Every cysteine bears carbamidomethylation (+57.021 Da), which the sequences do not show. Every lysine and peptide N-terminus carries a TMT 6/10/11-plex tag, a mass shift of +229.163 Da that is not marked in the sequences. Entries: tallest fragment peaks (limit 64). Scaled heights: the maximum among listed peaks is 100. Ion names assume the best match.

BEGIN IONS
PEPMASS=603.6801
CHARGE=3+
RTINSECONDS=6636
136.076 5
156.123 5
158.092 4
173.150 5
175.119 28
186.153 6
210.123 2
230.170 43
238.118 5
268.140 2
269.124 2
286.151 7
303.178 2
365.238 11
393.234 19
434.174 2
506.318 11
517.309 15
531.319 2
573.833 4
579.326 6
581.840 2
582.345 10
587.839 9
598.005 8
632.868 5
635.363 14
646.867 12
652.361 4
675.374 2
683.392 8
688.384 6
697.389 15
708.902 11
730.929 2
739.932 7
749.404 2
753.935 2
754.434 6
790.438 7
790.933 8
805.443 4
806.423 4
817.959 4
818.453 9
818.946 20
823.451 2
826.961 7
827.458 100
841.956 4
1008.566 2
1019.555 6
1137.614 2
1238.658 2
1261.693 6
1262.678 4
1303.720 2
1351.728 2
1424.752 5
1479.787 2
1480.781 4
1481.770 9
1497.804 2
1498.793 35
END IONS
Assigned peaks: 230.170 = cleaved tag; 175.119 = y1; 393.234 = b1; 517.309 = y4; 697.389 = b8++; 635.363 = b3; 646.867 = b7++; 506.318 = b2; 365.238 = a1; 708.902 = y10++; 582.345 = b6++; 587.839 = y8++; 598.005 = precursor-NH3+++; 286.151 = y2-NH3; 579.326 = y8-NH3++; 688.384 = b8-H2O++; 136.076 = imm. Y; 817.959 = b10++; 652.361 = y9++; 158.092 = y1-NH3; 806.423 = b5; 573.833 = b6-NH3++; 753.935 = b9++; 749.404 = b4; 1303.720 = y9; 303.178 = y2
Putative IDs: {"YLENGKETLQR": "99%"}
PTMs: only the fixed ones | Chemical formula: C74[13C]8H135N19[15N]2O24 | Precursor error: -0.7 ppm | Matched intensity: 46% | Cleavages seen: 10 of 10 | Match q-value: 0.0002 | Observed mass: 1808.018 Da

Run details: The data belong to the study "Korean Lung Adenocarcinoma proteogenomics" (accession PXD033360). Species of origin: Homo sapiens. Conditions of this sample: material: lung tissue; clinical group: never-smoker lung adenocarcinoma without EGFR or ALK alteration; extract: tryptic peptides, high-pH reversed-phase fraction, global proteome; fraction: 21. Proteolysis was carried out with trypsin. The measurements used Q Exactive as the mass spectrometer and HCD for fragmentation.